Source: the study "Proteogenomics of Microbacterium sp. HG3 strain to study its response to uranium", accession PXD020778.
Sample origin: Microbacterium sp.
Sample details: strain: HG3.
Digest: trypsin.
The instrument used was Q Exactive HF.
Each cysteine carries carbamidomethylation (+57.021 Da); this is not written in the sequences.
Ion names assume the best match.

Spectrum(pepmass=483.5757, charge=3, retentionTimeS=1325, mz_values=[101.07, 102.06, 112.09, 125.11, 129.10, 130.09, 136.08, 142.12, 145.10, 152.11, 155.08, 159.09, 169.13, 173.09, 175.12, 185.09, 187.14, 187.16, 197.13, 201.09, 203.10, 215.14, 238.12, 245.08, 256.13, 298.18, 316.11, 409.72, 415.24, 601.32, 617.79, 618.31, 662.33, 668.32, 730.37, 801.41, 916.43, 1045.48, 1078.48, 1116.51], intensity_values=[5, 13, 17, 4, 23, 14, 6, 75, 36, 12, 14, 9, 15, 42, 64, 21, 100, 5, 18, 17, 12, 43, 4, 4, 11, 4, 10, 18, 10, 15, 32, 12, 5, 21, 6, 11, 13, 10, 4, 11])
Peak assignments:
imm(E)	102.06
imm(R-NH3)	112.09
internal TA-CO	145.10
internal TA-H2O	155.08
imm(W)	159.09
internal TA	173.09
y_1	175.12
internal TT-H2O	185.09
a_2	187.14
b_2-H2O	197.13
internal AE	201.09
internal TT	203.10
b_2	215.14
internal ED	245.08
b_3-H2O	298.18
internal AED	316.11
y_6++	409.72
y_3-NH3	415.24
y_4-NH3	601.32
y_10++	617.79
y_11++	668.32
y_5-NH3	730.37
y_6-NH3	801.41
y_7-NH3	916.43
y_8-NH3	1045.48
y_9-NH3	1116.51
Peptide call: ITTAEDAEWTRR - 0.90
Modified residues: none
Calculated monoisotopic mass: 1447.7056 Da
Mass error: -0.2 ppm
Cleavages seen: 4 of 11